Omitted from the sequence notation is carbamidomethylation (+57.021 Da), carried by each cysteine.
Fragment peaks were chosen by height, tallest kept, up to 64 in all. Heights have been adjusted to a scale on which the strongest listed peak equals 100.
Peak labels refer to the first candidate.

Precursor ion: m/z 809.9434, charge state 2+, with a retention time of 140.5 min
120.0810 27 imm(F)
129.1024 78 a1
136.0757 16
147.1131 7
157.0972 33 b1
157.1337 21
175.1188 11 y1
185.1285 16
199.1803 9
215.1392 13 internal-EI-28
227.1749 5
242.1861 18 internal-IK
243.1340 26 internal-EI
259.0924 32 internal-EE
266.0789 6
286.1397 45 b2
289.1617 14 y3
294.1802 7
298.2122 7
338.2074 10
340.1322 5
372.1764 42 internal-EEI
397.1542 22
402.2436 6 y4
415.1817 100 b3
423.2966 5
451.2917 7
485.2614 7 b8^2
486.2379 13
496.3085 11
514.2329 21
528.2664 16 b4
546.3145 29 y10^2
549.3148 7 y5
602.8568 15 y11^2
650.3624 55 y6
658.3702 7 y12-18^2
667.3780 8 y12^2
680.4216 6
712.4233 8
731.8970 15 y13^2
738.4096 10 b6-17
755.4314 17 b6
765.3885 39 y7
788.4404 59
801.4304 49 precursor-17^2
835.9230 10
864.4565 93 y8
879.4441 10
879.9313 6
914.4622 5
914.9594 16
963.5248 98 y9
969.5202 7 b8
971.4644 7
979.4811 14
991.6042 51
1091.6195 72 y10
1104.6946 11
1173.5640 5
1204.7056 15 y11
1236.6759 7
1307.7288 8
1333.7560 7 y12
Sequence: (+43.01)-LEEIKVVDTFLGGR
Match confidence: fairly high
Also possible: -
Molecular formula: C72H119N19O23
Explained intensity: 71%
Bond coverage: 12 of 13
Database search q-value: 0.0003
Neutral mass: 1617.872 Da
Order not shown by the fragments: none

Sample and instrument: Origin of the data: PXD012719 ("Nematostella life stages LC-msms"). The sample was prepared from Nematostella vectensis. The peptides result from digestion with trypsin. Data were collected with HCD fragmentation on Q Exactive.